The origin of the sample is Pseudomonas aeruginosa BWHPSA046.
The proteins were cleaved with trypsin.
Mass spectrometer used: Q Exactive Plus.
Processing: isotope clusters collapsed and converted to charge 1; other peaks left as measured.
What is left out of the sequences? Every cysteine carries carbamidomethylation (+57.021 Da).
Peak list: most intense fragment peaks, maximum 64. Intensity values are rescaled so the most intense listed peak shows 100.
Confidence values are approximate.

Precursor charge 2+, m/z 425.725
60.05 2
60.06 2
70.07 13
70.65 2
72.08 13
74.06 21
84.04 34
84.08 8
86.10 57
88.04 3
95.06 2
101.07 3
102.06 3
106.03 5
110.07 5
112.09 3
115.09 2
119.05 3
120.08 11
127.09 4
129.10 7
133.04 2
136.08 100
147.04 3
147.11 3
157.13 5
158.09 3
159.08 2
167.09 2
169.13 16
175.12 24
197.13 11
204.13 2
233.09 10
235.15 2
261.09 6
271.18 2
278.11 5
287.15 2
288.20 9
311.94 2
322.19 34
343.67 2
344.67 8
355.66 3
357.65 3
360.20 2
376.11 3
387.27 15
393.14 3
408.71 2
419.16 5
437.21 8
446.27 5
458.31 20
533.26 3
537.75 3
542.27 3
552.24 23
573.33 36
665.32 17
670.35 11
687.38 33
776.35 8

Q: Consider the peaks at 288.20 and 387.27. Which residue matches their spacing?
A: A difference of 99.07 is observed; it matches valine (V), residue mass 99.07.

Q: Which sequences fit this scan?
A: YNDAVIR, 0.99

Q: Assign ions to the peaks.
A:
  72.08 Imm-V
  86.10 Imm-L/I
  88.04 Imm-D
  112.09 Imm-R-NH3
  136.08 Imm-Y
  158.09 y1-NH3
  175.12 y1
  261.09 b2-NH3
  271.18 y2-NH3
  278.11 b2
  288.20 y2
  376.11 b3-NH3
  387.27 y3
  393.14 b3
  458.31 y4
  573.33 y5
  670.35 y6-NH3
  687.38 y6

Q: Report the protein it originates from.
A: Small ribosomal subunit protein bS6 (rpsF, Q9HUM9), residues 80 to 86.

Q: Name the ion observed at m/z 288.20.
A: mz=288.20; ion=y2; description=the last 2 residues (IR), charge 1+